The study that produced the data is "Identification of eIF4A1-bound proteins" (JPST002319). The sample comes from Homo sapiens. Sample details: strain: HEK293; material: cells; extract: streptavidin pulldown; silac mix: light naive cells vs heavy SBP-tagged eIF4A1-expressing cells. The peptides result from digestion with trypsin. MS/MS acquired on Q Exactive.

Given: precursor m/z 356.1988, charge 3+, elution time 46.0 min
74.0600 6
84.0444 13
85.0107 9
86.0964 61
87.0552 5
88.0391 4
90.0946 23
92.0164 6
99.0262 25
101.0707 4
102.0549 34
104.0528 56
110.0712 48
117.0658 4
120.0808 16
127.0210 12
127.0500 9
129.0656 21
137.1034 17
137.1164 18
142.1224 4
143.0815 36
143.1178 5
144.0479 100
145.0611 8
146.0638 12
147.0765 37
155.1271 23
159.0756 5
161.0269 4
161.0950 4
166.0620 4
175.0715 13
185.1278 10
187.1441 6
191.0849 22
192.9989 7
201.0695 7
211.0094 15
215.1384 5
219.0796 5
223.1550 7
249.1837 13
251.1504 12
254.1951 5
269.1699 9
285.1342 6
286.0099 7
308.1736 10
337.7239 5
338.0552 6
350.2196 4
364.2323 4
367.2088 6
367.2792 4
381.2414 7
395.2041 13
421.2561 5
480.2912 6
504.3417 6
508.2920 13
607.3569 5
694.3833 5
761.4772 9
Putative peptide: SSMSGLHLVK[+8.0142]
Confidence: fairly confident
Elemental formula: C39[13C]6H79N11[15N]2O14S
Theoretical neutral mass: 1065.5732 Da
Precursor error: +1.3 ppm
Matched intensity: 37%
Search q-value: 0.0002
Observed mass: 1065.575 Da
Order not shown by the fragments: G5-L6
Fragment matches: 155.13 y1 | 254.20 y2 | 367.28 y3 | 504.34 y4 | 337.72 y6++ | 761.48 y7 | 381.24 y7++ | 175.07 b2 | 137.12 y1-H2O | 147.08 a2 | 308.17 int(GLH) | 350.22 int(HLV) | 364.23 int(LHL) | 395.20 int(SGLH) | 421.26 int(GLHL) | 86.10 imm L/I | 104.05 imm M | 110.07 imm H